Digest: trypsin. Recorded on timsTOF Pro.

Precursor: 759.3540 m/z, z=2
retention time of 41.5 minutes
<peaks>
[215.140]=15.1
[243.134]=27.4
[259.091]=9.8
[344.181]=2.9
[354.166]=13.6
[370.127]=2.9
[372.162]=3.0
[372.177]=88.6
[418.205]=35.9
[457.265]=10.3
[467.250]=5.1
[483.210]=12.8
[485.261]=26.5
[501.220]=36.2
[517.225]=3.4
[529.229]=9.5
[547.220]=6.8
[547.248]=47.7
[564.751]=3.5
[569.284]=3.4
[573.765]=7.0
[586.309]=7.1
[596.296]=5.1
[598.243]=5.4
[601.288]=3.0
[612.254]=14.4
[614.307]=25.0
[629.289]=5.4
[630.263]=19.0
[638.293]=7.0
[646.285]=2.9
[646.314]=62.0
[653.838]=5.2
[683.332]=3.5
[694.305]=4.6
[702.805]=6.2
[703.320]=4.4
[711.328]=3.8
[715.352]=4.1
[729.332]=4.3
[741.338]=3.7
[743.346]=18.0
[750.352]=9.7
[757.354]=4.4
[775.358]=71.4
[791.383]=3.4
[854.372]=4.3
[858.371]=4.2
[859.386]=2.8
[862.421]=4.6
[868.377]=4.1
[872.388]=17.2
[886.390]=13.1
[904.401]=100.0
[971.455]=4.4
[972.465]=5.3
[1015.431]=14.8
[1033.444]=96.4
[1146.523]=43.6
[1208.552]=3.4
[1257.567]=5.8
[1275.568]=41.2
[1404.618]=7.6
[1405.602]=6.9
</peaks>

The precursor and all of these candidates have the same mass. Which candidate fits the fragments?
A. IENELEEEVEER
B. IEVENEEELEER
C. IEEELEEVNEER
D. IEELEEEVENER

Result: D, IEELEEEVENER. Ion types: b and y; matched: 5 for A, 5 for B, 17 for C and 20 for D.

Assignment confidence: 99%
Fragment ions:
| m/z | ion |
|---|---|
| 418.205 | y3 |
| 547.248 | y4 |
| 646.314 | y5 |
| 775.358 | y6 |
| 904.401 | y7 |
| 1033.444 | y8 |
| 517.225 | y8(2+) |
| 1146.523 | y9 |
| 573.765 | y9(2+) |
| 1275.568 | y10 |
| 638.293 | y10(2+) |
| 1404.618 | y11 |
| 702.805 | y11(2+) |
| 243.134 | b2 |
| 372.177 | b3 |
| 485.261 | b4 |
| 614.307 | b5 |
| 743.346 | b6 |
| 872.388 | b7 |
| 971.455 | b8 |
| 629.289 | y5-NH3 |
| 757.354 | y6-H2O |
| 886.390 | y7-H2O |
| 1015.431 | y8-H2O |
| 1257.567 | y10-H2O |
| 354.166 | b3-H2O |
| 467.250 | b4-H2O |
| 596.296 | b5-H2O |
| 854.372 | b7-H2O |
| 215.140 | a2 |
| 344.181 | a3 |
| 457.265 | a4 |
| 586.309 | a5 |
| 715.352 | a6 |
| 750.352 | p-H2O(2+) |
| 259.091 | internal EE |
| 501.220 | internal EELE |
| 972.465 | b8+i |